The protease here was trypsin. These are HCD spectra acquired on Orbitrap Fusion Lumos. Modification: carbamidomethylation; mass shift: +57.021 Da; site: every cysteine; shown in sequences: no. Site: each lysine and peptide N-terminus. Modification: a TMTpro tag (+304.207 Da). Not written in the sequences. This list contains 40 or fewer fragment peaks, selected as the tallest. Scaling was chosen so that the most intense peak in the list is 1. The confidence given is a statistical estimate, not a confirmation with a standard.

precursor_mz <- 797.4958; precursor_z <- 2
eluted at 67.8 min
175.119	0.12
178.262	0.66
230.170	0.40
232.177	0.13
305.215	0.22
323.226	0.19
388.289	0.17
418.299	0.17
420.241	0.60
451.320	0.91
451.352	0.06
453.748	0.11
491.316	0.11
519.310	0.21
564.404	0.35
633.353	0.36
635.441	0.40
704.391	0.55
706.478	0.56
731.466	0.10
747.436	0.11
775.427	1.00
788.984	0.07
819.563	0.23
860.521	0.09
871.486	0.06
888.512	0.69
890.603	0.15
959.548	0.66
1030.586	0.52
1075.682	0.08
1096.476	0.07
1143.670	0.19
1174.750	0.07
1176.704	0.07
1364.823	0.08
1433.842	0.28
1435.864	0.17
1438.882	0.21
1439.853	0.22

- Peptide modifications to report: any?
  No.

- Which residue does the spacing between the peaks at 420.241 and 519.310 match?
  The observed gap, 99.069, agrees with the residue mass of valine (V), 99.068.

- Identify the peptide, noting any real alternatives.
  DVNAAIAAIK
How sure: 0.99
Lower-ranked matches: none close

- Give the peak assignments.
  y1 +K 451.320, y2 +I 564.404, y3 +A 635.441, y4 +A 706.478, y5 +I 819.563, y6 +A 890.603, y8 +NA 1075.682, y9 +V 1174.750, b1 +D 420.241, b2 +V 519.310, b3 +N 633.353, b4 +A 704.391, b5 +A 775.427, b6 +I 888.512, b7 +A 959.548, b8 +A 1030.586, b9 +I 1143.670, b6-NH3 871.486, a2 491.316, a5 747.436, a6 860.521, prec-NH3²⁺ 788.984, whole tag 305.215

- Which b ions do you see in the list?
  b1, b2, b3, b4, b5, b6, b7, b8 and b9.

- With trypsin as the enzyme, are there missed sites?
  Zero missed sites.

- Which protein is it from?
  Tubulin alpha-4A chain (Tuba4a, P68368), residues 327 to 336.

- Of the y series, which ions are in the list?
  y1, y2, y3, y4, y5, y6, y8 and y9.